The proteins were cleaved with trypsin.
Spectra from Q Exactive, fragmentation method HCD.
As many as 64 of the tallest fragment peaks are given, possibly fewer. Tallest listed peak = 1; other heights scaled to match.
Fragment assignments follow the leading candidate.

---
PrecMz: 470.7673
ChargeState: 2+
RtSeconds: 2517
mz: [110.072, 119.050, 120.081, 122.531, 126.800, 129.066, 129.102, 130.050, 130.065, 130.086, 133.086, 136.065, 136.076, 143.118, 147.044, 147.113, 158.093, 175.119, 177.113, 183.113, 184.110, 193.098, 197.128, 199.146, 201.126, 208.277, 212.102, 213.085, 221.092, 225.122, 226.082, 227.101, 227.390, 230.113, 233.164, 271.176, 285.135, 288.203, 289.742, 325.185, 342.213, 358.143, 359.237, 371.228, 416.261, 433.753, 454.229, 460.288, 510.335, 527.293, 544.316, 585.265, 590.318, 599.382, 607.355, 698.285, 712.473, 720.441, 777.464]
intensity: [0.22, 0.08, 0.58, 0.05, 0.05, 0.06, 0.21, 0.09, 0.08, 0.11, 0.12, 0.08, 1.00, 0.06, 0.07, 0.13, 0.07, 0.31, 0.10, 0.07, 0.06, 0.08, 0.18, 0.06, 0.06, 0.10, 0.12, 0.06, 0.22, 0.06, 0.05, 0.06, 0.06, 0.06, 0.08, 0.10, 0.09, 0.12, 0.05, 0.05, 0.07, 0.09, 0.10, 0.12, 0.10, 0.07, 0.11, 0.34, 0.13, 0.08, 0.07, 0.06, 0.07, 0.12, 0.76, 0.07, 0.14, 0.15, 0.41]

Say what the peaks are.
175.119 is y1 +R, 288.203 is y2 +I, 359.237 is y3 +A, 460.288 is y4 +T, 607.355 is y5 +F, 720.441 is y6 +I, 777.464 is y7 +G, 221.092 is b2 +YG, 158.093 is y1-17, 271.176 is y2-17, 342.213 is y3-17, 193.098 is a2, 120.081 is imm. F, 136.076 is imm. Y

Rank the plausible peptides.
YGIFTAIR (confidence 99%)

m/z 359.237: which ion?
The peak at m/z 359.237 belongs to y3, i.e. the last 3 residues (AIR), charge 1+.

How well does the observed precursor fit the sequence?
The calculated value is m/z 470.7662, and the resulting error is +2.4 ppm.

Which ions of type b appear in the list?
b2.